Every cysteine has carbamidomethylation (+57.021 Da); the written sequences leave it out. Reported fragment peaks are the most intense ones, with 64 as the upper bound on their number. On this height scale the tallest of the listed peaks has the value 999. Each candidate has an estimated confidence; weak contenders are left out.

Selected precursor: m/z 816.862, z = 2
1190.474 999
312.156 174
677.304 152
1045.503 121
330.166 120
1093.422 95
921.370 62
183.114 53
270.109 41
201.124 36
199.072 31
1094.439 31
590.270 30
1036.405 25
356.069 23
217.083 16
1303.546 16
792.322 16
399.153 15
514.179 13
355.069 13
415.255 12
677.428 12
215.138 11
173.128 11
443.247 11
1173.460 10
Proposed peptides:
- VTELPGDEDSGPTCR	very likely
Molecular formula: C65H105N19O28S
Explained intensity: 88%
Order not fixed by the main ion series: V1-T2, G11-R15
Peak labels:
173.128 a2
183.114 b2-H2O
201.124 b2
270.109 int. PGD
312.156 b3-H2O
330.166 b3
399.153 int. PGDE
415.255 a4
443.247 b4
514.179 int. PGDED
590.270 y5
677.304 y6
792.322 y7
921.370 y8
1036.405 y9
1093.422 y10
1173.460 y11-NH3
1190.474 y11
1303.546 y12

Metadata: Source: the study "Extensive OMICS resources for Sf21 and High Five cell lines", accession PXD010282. Species listed for the study: Spodoptera frugiperda and Trichoplusia ni. Sample conditions: strain: High Five; material: cells; extract: tryptic peptides, high pH reversed-phase prefractionated; method: MaxQuant Andromeda peak list, HCD FTMS. Digested with trypsin. Charge deconvolution was applied to those fragments whose charge was readable.